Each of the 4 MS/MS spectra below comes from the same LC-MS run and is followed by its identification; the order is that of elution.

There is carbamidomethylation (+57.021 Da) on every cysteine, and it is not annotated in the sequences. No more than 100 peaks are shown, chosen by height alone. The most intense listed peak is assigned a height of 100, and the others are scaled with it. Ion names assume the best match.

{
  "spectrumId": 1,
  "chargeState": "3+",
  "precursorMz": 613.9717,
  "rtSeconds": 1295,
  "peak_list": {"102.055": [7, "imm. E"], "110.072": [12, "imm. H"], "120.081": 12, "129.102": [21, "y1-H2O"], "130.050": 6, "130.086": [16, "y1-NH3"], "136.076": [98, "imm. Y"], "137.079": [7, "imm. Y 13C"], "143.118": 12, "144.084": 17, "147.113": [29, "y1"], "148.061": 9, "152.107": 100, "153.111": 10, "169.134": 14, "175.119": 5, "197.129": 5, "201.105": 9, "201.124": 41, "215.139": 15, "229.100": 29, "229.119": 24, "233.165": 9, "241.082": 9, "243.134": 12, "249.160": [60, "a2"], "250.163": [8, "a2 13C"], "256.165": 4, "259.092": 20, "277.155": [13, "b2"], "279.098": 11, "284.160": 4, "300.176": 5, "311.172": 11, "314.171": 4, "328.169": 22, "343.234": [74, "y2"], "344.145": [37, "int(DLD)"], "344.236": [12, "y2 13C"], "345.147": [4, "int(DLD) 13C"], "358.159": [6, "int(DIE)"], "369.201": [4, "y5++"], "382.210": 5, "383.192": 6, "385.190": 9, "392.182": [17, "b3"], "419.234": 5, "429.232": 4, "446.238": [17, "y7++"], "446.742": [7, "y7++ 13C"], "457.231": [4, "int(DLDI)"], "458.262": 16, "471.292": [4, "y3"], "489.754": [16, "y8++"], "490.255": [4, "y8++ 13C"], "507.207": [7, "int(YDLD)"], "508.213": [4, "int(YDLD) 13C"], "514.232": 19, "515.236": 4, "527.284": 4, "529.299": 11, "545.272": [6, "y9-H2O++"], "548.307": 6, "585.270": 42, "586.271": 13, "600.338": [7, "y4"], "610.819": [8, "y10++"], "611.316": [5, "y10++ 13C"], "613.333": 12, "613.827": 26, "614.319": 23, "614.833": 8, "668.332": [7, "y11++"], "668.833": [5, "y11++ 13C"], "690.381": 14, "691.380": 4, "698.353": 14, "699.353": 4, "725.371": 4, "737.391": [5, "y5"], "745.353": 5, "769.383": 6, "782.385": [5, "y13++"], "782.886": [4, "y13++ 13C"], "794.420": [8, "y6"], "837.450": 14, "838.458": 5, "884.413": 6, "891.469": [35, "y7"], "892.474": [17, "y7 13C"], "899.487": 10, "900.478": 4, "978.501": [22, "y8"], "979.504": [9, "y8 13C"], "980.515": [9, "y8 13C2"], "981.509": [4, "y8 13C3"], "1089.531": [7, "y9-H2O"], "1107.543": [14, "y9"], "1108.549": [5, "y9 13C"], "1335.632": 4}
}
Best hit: LYDLDIESPGHEQK(cr)K
Match confidence: highly likely, 90%
Also possible: n/a

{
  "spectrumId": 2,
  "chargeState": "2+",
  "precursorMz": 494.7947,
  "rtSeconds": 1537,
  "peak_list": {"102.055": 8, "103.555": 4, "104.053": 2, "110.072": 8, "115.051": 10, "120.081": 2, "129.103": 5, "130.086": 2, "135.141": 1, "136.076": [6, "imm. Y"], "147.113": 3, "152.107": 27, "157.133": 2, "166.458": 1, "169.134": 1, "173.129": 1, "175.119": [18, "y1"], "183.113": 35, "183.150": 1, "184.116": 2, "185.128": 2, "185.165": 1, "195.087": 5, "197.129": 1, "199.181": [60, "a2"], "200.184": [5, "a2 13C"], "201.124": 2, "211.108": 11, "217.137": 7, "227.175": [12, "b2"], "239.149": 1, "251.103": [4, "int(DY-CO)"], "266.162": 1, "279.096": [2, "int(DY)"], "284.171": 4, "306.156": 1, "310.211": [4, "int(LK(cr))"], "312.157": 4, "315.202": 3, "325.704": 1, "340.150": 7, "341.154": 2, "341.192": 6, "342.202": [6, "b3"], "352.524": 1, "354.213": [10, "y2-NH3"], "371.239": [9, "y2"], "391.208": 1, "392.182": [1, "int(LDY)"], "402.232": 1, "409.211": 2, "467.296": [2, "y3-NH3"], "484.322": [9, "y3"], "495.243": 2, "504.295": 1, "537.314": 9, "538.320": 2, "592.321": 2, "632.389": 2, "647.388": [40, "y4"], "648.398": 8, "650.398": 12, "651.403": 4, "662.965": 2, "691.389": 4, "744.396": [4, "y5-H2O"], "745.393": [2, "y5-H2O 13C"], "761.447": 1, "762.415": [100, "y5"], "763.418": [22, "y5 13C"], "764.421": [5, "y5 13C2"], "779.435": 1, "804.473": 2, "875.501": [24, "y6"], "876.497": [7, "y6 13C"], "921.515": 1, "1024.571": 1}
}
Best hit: LLDYLK(cr)R
Match confidence: almost certain, 99%
Also possible: n/a

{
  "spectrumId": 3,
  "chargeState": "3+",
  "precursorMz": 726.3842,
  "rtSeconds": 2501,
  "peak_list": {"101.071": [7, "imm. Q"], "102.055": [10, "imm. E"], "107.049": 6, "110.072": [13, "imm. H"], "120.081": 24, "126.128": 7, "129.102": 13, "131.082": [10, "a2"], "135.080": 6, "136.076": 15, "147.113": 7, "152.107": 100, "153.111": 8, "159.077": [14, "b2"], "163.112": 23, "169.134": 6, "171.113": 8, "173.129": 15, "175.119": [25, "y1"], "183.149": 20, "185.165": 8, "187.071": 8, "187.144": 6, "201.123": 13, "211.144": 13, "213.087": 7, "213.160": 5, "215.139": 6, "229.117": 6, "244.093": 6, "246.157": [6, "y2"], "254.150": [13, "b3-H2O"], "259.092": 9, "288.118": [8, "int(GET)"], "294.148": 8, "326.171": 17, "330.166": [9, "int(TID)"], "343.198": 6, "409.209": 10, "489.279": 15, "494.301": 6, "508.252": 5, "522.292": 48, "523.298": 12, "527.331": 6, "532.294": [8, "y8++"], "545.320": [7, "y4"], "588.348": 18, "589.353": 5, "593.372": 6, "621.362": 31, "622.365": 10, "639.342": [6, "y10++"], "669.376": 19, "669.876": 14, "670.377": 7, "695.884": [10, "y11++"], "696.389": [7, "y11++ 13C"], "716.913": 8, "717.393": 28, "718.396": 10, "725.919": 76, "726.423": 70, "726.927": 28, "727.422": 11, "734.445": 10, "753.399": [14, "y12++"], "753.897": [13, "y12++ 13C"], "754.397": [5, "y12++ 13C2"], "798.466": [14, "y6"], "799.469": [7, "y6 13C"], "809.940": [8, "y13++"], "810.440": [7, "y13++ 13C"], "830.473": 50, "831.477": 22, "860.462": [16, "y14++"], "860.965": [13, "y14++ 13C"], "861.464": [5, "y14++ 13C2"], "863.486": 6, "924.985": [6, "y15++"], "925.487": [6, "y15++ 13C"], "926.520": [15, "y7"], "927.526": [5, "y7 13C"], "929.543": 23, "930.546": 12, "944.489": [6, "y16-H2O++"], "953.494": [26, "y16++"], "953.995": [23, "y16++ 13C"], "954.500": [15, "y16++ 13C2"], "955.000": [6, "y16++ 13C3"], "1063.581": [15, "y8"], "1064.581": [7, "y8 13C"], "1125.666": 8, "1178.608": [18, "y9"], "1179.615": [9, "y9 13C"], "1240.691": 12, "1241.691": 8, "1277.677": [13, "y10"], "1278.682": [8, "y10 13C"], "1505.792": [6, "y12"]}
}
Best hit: ASLGETIDIVDHQGK(cr)WLAR
Match confidence: almost certain, 99%
Also possible: n/a

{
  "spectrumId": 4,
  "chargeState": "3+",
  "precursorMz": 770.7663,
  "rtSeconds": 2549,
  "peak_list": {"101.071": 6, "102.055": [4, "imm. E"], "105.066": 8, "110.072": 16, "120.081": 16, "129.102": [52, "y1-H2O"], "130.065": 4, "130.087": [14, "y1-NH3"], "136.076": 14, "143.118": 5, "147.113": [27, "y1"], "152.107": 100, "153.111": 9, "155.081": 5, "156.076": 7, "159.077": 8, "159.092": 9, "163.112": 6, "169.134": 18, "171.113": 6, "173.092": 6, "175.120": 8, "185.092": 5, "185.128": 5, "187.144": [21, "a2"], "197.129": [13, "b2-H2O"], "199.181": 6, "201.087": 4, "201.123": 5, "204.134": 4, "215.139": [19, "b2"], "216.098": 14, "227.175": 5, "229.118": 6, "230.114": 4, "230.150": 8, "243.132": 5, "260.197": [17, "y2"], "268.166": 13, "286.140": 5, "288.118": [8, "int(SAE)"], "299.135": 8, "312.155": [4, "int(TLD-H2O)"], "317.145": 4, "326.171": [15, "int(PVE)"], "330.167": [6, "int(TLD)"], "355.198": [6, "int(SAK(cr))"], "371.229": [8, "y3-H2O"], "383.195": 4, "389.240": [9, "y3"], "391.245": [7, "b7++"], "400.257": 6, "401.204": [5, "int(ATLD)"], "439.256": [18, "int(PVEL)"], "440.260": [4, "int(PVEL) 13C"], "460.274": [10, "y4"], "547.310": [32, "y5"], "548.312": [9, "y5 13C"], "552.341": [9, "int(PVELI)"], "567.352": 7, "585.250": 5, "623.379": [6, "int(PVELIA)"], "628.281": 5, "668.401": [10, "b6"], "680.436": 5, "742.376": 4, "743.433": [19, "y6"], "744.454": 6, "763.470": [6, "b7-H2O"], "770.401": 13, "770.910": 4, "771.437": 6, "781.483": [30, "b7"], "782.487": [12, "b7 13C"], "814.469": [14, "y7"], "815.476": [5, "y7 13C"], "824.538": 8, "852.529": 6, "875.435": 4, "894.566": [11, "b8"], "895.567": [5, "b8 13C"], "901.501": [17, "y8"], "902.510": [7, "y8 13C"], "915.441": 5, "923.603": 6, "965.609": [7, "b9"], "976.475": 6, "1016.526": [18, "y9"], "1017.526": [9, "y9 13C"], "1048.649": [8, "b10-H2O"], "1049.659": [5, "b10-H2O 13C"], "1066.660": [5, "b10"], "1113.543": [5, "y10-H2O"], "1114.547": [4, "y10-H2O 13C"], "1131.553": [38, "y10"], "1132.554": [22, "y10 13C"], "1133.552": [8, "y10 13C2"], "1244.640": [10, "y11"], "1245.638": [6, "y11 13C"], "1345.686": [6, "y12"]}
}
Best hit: LTKPVELIATLDDSAK(cr)SAEIK
Match confidence: almost certain, 99%
Also possible: n/a

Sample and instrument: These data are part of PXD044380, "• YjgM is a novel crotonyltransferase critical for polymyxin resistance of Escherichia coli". The sample analysed here came from Escherichia coli. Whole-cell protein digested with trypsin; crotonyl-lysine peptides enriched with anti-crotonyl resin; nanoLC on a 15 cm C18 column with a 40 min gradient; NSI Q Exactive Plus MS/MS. Conditions of this sample: material: whole-cell protein; genotype: wild type; extract: crotonyl-lysine peptide enrichment. The protease here was trypsin. Fragmentation mode: HCD.